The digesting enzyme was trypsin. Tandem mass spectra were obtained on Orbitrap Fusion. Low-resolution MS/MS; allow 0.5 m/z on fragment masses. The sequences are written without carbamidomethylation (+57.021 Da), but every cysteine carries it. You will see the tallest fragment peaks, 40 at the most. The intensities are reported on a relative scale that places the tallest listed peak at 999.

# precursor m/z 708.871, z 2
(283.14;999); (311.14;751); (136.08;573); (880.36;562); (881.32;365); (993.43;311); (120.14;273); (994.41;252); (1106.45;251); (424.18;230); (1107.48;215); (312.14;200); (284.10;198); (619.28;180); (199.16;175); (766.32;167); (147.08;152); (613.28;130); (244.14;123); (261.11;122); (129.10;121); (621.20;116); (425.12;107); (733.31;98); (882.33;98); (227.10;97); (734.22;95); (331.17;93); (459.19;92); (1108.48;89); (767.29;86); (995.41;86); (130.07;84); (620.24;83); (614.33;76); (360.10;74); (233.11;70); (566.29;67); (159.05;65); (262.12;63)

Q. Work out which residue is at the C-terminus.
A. Lysine, K.

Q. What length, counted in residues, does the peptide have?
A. 11 residues.

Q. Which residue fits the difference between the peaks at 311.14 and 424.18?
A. The gap equals 113.04 and corresponds to leucine or isoleucine (L/I), which has a residue mass of 113.08.

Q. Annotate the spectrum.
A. 147.08: y1+ +K, 331.17: y3+ +AI, 459.19: y4+ +Q, 619.28: y5+ +C, 766.32: y6+ +F, 880.36: y7+ +N, 993.43: y8+ +I, 1106.45: y9+ +L, 311.14: b2+ +YF, 424.18: b3+ +L, 129.10: y1-H2O+, 283.14: a2+, 120.14: imm(F), 620.24: y5+ iso1, 767.29: y6+ iso1, 881.32: y7+ iso1, 994.41: y8+ iso1, 1107.48: y9+ iso1

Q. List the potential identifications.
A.
1. YFLINFCQAIK [confident]

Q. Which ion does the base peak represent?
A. m/z 283.14 is a2+: the first 2 residues (YF), charge 1+, minus CO.

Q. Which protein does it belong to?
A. Eukaryotic translation initiation factor 3 subunit L (eIF3l, Q9VTU4, Drosophila melanogaster), residues 44 to 54.

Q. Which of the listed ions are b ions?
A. b2 and b3.

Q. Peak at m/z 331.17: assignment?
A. m/z 331.17 corresponds to y3+, i.e. the last 3 residues (AIK), charge 1+.